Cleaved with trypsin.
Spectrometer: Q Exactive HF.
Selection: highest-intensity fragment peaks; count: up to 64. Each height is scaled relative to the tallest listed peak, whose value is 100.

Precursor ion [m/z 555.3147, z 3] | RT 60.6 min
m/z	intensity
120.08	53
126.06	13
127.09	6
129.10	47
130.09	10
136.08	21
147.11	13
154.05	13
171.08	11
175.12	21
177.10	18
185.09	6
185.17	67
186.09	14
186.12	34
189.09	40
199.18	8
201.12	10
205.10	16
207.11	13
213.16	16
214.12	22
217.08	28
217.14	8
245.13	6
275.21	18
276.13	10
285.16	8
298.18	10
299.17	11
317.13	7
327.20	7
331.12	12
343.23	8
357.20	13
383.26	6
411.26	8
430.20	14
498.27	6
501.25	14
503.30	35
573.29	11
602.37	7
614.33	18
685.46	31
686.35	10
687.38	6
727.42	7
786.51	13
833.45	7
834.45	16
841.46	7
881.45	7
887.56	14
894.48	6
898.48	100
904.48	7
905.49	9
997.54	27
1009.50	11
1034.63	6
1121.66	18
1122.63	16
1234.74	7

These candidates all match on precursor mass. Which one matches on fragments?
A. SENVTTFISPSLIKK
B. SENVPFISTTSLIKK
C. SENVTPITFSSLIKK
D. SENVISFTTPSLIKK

D (SENVISFTTPSLIKK).

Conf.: 0.99
Peak labels: 120.08 = Imm-F, 129.10 = y1-H2O, 189.09 = a2, 685.46 = y6, 217.08 = b2, 275.21 = y2, 1121.66 = y10, 430.20 = b4, 887.56 = y8, 786.51 = y7, 147.11 = y1, 331.12 = b3, 130.09 = y1-NH3, 298.18 = PSL internal, 343.23 = y6++, 327.20 = NVI internal, 1234.74 = y11, 1034.63 = y9
Further peaks fit a co-eluting peptide: IVGNLLYYR (2+), giving 175.12 = y1, 213.16 = b2, 501.25 = y3, 614.33 = y4, 727.42 = y5, 841.46 = y6, 898.48 = y7, 997.54 = y8